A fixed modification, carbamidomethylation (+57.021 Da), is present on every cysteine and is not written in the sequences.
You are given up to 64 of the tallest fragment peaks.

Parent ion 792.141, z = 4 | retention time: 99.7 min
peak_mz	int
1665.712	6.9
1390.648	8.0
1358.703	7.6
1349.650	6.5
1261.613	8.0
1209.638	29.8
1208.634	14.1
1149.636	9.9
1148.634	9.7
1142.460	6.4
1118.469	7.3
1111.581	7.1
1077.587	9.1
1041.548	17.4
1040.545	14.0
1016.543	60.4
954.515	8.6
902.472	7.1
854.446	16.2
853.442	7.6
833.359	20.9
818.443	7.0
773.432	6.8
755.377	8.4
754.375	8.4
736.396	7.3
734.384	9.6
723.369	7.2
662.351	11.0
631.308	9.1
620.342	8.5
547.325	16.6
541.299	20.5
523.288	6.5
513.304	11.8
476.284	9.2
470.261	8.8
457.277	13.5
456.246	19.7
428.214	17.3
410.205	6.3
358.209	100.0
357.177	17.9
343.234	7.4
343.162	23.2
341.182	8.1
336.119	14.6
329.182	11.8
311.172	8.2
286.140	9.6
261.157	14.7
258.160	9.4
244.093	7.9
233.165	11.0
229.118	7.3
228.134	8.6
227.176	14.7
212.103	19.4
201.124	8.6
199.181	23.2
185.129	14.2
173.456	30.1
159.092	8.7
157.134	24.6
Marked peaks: a2 at 157.13, b2 at 185.13, int. ADG at 244.09, y2 at 261.16, int. DGI at 286.14, int. VPN at 311.17, int. TIN at 329.18, y3-17 at 341.18, int. DLN at 343.16, int. IADG at 357.18, y3 at 358.21, b5-18 at 410.21, b5 at 428.21, y4 at 457.28, a6 at 513.30, b6-18 at 523.29, b6 at 541.30, y5 at 620.34, y6 at 734.38
Candidate sequences:
* AIADGIIPPTINLHETEEECDLNYVPNK, probability 90%
Modifications: only the fixed ones | Formula: C138H217N35O48S | Monoisotopic mass: 3164.5336 Da | Intensity explained: 37% | Bond coverage: 8 of 27 | From protein: 3-oxoacyl-[acyl-carrier-protein] synthase 2 (fabF, D5RC74) | Residues: 356-383 | Residues whose order the peaks leave open: A1-I2, A3-G5, I7-L22, N27-K28

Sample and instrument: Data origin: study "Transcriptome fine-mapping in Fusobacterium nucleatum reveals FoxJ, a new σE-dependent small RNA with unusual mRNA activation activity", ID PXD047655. The sample under study is from Fusobacterium nucleatum subsp. nucleatum ATCC 23726. Recorded for this sample: strain: ATCC 23726; material: cells; genome: NZ_CP028109.1. Proteolysis: trypsin. Spectra were recorded on Orbitrap Fusion using HCD fragmentation.